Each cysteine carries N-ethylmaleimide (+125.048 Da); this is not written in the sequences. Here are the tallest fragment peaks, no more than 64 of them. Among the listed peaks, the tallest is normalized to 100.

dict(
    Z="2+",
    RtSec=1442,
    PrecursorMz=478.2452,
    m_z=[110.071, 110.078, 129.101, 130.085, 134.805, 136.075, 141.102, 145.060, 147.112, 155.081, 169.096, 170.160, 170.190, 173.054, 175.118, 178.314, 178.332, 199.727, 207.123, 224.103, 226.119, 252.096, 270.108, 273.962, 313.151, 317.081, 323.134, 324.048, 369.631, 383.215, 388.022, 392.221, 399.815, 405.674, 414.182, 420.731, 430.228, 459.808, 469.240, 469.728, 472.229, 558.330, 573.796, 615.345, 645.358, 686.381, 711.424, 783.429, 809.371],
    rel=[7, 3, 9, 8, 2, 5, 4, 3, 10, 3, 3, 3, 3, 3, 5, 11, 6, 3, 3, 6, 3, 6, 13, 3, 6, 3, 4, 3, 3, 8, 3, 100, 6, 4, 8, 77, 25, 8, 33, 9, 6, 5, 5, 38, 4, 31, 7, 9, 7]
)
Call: DGPAGKPGEK
P(correct): 0.99
Could also be: none
Formula: C40H66N12O15 | Monoisotopic mass: 954.4771 Da | Intensity explained: 77% | Cleavages seen: 7 of 9 | Termini: one end was not made by the enzyme | Residues the ladder does not order: P7-E9
Fragment annotation: y1 147.112, y4 430.228, y5 558.330, y6 615.345, y7 686.381, y8 783.429, y8^2+ 392.221, y9^2+ 420.731, b2 173.054, b3 270.108, b9 809.371, y1-H2O 129.101, y1-NH3 130.085, y8-H2O^2+ 383.215, b3-H2O 252.096, b4-H2O 323.134, a2 145.060, p-H2O^2+ 469.240, p-NH3^2+ 469.728, internal-PA-CO 141.102, internal-GP 155.081, internal-PA 169.096, internal-GPA 226.119

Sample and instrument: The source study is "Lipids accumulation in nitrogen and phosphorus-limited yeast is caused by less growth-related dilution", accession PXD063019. Species listed for the study: Yarrowia lipolytica and Rhodotorula toruloides. Conditions of this sample: strain: IFO0880; material: cells; method: label-free data-dependent acquisition, Orbitrap Fusion Lumos. Proteins were cut into peptides with trypsin. Method used for fragmentation: HCD.